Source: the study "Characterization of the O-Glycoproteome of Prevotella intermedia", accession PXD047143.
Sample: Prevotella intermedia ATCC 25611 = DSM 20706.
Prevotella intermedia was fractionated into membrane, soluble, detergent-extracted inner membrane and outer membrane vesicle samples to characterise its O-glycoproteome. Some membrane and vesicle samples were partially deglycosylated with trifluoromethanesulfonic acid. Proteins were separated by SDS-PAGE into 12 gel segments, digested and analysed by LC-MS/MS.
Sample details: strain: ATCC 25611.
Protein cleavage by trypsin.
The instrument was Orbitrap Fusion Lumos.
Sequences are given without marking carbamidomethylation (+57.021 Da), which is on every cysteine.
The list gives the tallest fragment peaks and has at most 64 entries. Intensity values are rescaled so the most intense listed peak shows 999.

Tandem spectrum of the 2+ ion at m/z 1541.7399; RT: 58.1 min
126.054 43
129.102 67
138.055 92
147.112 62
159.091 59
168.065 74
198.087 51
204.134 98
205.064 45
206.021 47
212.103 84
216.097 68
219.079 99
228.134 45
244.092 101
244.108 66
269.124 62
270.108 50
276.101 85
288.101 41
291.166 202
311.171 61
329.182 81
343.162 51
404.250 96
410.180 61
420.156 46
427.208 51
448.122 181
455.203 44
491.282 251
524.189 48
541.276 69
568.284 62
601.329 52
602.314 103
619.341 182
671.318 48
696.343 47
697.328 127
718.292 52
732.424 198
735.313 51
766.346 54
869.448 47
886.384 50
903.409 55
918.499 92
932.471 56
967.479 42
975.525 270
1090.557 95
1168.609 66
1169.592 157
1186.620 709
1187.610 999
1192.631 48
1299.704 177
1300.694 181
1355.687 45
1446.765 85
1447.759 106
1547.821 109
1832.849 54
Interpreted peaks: y1-18 129.102; y1 147.112; imm W 159.091; int(TN-18) 198.087; y2 204.134; int(M[Oxidation]G) 205.064; b3-64 212.103; int(TN) 216.097; b2 219.079; int(NL) 228.134; int(GW) 244.108; int(PNG) 269.124; b3 276.101; y3 291.166; int(TNL-18) 311.171; int(TNL) 329.182; int(DNL) 343.162; y4 404.250; int(PNGW) 455.203; y5 491.282; int(PNGWL) 568.284; y6-18 601.329; y6-17 602.314; y6 619.341; b7-64 671.318; int(PNGWLQ) 696.343; b7-17 718.292; y7 732.424; b7 735.313; b9-18 903.409; y8 918.499; y9 975.525; y11-18 1168.609; y11-17 1169.592; y11 1186.620; y12 1299.704; y13 1446.765; y13 isotope 1447.759; y14 1547.821
Proposed sequence: AM[Oxidation]GMTNLSVNGTDNLTFLPNGWLQSLSGK
Certainty: 85%
Runners-up: something else, 15%
Mods: oxidation on M2 | Precursor error: -8.0 ppm | Matched intensity: 61% | Bond coverage: 16 of 28 | Precursor neutral mass: 3081.465 Da | Order not fixed by the main ion series: A1-M2, M4-L7, S8-L15, P19-N20